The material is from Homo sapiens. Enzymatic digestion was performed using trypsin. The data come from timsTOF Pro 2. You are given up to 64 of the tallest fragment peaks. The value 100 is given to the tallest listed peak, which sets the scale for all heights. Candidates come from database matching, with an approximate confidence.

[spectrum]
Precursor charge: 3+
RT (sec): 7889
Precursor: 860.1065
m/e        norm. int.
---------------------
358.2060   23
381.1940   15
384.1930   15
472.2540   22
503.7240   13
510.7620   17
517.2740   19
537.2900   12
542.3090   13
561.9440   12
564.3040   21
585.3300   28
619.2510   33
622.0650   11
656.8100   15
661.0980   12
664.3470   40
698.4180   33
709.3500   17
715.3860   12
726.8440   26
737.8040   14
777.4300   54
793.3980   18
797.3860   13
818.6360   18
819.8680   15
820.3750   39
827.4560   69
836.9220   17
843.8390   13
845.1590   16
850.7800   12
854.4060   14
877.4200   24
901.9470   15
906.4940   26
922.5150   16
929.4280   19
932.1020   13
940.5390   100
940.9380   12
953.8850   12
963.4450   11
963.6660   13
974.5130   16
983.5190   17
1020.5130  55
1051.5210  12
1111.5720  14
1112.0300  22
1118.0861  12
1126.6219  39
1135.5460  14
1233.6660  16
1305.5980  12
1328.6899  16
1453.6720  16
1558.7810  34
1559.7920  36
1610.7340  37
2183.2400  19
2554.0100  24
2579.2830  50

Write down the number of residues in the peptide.
A total of 22 residues.

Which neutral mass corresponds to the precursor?
2577.298 Da, which is the difference m/z − 1.00728 multiplied by 3.

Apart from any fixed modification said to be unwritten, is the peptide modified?
Yes, the peptide carries oxidation on M1.

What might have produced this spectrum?
M(ox)KGLAFIQDPDGYWIEILNPNK
Estimated probability: 0.99

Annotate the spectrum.
- y3, 358.21
- y4, 472.25
- b9^2+, 510.76
- b5, 517.27
- y5, 585.33
- int. PDGYW, 619.25
- b6, 664.35
- y6, 698.42
- b13^2+, 726.84
- b7, 777.43
- b14^2+, 819.87
- y7, 827.46
- y8-H2O, 922.52
- y8, 940.54
- b16^2+, 940.94
- b9, 1020.51
- y9, 1126.62
- y11-H2O, 1328.69
- y13, 1558.78
- y13 iso1, 1559.79

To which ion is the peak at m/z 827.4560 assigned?
m/z 827.4560 is identified as y7, representing the last 7 residues (EILNPNK), charge 1+.

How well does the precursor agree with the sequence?
Calculated m/z: 860.1052; error: +1.5 ppm.